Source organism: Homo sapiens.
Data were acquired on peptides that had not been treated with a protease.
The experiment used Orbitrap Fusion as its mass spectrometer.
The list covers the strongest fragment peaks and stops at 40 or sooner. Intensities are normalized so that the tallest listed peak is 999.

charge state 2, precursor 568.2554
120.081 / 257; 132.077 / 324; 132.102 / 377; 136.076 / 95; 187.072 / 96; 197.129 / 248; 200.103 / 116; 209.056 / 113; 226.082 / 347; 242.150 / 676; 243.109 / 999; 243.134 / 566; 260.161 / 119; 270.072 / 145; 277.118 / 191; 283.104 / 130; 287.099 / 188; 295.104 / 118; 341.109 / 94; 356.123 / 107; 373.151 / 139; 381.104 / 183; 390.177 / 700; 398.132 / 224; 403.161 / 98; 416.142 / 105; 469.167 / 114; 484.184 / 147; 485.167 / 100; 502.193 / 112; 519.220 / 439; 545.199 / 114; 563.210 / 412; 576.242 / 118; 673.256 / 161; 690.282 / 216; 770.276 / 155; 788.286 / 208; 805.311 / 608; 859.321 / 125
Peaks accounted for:
132.102  y(1)
260.161  y(2)
243.109  b(2)
390.177  b(3)
519.220  b(4)
576.242  b(5)
690.282  b(6)
805.311  b(7)
242.150  y(2)-H2O
243.134  y(2)-NH3
226.082  b(2)-NH3
373.151  b(3)-NH3
502.193  b(4)-NH3
673.256  b(6)-NH3
788.286  b(7)-NH3
859.321  b(8)-NH3
187.072  int EG
200.103  int AQ
277.118  int FE
287.099  int GND
416.142  int EGND
120.081  immonium F
First choice: NQFEGNDAQL
Match probability: 99%
Chemical formula: C47H70N14O19
Precursor error: +1.8 ppm
Explained intensity: 70%
Backbone bonds with an ion: 8 of 9
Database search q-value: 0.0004
Source protein: Calcium/calmodulin-dependent protein kinase kinase 1 (CAMKK1, Q8N5S9)
Precursor neutral mass: 1134.496 Da